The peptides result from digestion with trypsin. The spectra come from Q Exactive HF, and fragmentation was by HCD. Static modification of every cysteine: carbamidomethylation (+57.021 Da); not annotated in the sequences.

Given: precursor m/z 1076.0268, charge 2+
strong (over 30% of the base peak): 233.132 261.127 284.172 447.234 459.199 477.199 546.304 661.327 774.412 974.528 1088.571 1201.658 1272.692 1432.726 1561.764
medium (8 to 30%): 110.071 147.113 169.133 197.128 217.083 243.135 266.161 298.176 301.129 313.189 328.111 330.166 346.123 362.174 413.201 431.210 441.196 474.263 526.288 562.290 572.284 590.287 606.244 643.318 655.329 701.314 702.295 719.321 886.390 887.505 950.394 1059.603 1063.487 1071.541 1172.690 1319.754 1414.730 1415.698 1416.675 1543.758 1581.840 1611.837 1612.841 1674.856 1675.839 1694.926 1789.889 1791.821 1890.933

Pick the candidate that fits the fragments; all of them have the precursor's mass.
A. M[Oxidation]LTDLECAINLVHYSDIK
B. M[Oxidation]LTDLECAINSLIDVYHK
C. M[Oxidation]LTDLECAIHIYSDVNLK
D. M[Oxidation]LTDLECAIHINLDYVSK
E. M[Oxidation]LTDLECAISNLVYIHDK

The answer is M[Oxidation]LTDLECAINSLIDVYHK, option B. Count the b and y ions that match: 17 for A, 23 for B, 16 for C, 16 for D and 18 for E.

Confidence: 99%
What each peak is:
- b2, 261.127
- a2, 233.132
- y9, 1088.571
- y12, 1432.726
- b4, 477.199
- y5, 661.327
- y13, 1561.764
- y2, 284.172
- y11, 1272.692
- y10, 1201.658
- y3, 447.234
- int CAIN, 459.199
- y6, 774.412
- y4, 546.304
- y8, 974.528
- b5, 590.287
- b3, 362.174
- y15, 1789.889
- b2-64, 197.128
- y2-18, 266.161
- int YH, 301.129
- b4-64, 413.201
- a5, 562.290
- y14, 1674.856
- y16, 1890.933
- b6, 719.321
- y7, 887.505
- int LTD, 330.166
- Imm-H, 110.071
- y13-18, 1543.758
- y12-17, 1415.698
- y9-17, 1071.541
- b8, 950.394
- b6-64, 655.329
- b5-64, 526.288
- b6-18, 701.314
- b3-64, 298.176
- int TD, 217.083
- y1, 147.113
- y12-18, 1414.730
- b9, 1063.487
- int LE, 243.135
- y5-18, 643.318